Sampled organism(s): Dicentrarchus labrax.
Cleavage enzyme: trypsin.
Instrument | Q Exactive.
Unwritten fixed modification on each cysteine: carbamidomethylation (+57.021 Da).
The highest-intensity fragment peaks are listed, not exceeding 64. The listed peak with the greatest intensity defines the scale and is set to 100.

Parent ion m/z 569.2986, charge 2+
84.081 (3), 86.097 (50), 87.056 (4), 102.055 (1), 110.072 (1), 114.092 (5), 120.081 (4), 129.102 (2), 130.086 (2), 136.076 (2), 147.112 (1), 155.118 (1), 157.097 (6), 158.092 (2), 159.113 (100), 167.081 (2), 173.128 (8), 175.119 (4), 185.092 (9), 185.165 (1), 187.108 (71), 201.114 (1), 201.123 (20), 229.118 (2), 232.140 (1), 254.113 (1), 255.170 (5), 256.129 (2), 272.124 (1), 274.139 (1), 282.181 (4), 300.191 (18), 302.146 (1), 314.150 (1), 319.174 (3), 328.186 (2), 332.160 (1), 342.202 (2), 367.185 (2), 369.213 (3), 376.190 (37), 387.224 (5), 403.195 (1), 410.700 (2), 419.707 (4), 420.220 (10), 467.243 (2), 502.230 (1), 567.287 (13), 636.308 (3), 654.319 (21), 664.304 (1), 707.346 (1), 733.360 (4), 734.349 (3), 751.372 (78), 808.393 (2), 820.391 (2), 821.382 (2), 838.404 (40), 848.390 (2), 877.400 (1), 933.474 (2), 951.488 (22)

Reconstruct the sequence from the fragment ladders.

From precursor m/z 569.2986 and charge 2+, the neutral mass comes to 1136.583 Da.

y ions: C-terminus first, starting mass water plus a proton (19.018):
y1 175.119: +156.101 = R
y2 232.140: +57.021 = G
y3 319.174: +87.034 = S
y4 420.220: +101.046 = T
y5 567.287: +147.067 = F
y6 654.319: +87.032 = S
y7 751.372: +97.053 = P
y8 838.404: +87.032 = S
y9 951.488: +113.084 = L/I
How far from the last y ion to MH+? 186.10 = a gap that fits S + V (order open)

b ions, from the N-terminus, starting at a proton (1.007):
b2 187.108: +186.101 = a gap that fits S + V (order open)
b3 300.191: +113.083 = L/I
b4 387.224: +87.033 = S

Reading, N- to C-terminus: {186.101}LSPSFTSGR (unresolved stretches are given as masses). Each L may be isoleucine.

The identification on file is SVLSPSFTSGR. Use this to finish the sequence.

Gap 186.101 -> SV (186.100)
The whole peptide comes to 1136.583 Da, against 1136.583 measured.

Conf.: near certain
Fragment matches: 175.119: y1; 232.140: y2; 319.174: y3; 420.220: y4; 567.287: y5; 654.319: y6; 751.372: y7; 376.190: y7(2+); 838.404: y8; 419.707: y8(2+); 951.488: y9; 187.108: b2; 300.191: b3; 387.224: b4; 158.092: y1-NH3; 302.146: y3-NH3; 403.195: y4-NH3; 636.308: y6-H2O; 733.360: y7-H2O; 734.349: y7-NH3; 367.185: y7-H2O(2+); 820.391: y8-H2O; 821.382: y8-NH3; 410.700: y8-H2O(2+); 933.474: y9-H2O; 467.243: y9-H2O(2+); 282.181: b3-H2O; 369.213: b4-H2O; 159.113: a2; 157.097: int. SP-CO; 167.081: int. SP-H2O; 173.128: int. LS-CO; 185.092: int. SP; 201.123: int. LS; 254.113: int. SPS-H2O; 272.124: int. SPS; 314.150: int. PSF-H2O; 332.160: int. PSF; 86.097: imm. L/I; 120.081: imm. F